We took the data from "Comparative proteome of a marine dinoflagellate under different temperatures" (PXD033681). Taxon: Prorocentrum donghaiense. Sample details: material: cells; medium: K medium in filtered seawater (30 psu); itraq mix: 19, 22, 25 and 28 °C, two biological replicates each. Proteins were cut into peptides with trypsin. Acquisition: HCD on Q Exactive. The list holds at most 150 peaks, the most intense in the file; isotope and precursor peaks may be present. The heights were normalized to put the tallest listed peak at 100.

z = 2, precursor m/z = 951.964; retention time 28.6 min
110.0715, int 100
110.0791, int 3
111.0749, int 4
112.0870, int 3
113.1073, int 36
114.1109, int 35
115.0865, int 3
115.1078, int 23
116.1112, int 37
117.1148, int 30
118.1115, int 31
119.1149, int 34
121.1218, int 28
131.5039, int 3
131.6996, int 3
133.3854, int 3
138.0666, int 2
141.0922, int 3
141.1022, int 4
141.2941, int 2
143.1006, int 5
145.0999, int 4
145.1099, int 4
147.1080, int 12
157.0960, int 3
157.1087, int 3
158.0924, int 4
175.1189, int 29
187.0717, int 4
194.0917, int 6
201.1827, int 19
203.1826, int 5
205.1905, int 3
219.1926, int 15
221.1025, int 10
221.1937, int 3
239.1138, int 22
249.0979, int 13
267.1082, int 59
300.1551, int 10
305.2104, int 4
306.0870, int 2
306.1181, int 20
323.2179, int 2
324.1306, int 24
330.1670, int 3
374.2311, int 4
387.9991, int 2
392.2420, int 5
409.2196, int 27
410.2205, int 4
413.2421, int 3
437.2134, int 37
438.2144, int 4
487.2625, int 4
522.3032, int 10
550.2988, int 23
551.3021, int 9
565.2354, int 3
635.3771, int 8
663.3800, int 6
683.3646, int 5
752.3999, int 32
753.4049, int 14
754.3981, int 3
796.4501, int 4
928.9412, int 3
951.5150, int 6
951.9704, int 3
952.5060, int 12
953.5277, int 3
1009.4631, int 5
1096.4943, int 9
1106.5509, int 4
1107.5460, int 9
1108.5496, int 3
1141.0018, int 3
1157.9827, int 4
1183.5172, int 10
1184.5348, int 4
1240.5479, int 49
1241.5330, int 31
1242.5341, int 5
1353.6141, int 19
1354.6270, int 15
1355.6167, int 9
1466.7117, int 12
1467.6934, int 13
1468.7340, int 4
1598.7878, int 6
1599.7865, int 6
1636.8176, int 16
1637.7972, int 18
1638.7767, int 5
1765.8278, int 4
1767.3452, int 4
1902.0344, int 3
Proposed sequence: HEGLLIGSSC(+57.02)GSTMAGAVR
Probability correct: 0.99
Theoretical neutral mass: 1901.9088 Da | Share of listed intensity explained: 69% | Backbone bonds with an ion: 9 of 18 | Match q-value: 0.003 | Order not shown by the fragments: H1-E2, C10-V18
Peaks accounted for: y1 (175.1189), y10 (1009.4631), y11 (1096.4943), y12 (1183.5172), y13 (1240.5479), y14 (1353.6141), y15 (1466.7117), y17 (1636.8176), b2 (267.1082), b3 (324.1306), b4 (437.2134), b5 (550.2988), b6 (663.3800), y1-18 (157.1087), y1-17 (158.0924), b2-18 (249.0979), b3-18 (306.1181), a2 (239.1138), a4 (409.2196), a5 (522.3032), internal-EG (187.0717), internal-EGL (300.1551), internal-EGLL (413.2421), H immonium (110.0715), R-17 immonium (112.0870), reporter (113.1073), reporter (114.1109), reporter (115.1078), reporter (116.1112), reporter (117.1148), reporter (118.1115), reporter (119.1149), reporter (121.1218), H immonium iso1 (111.0749), a4 iso1 (410.2205), b4 iso1 (438.2144), b5 iso1 (551.3021), y14 iso1 (1354.6270)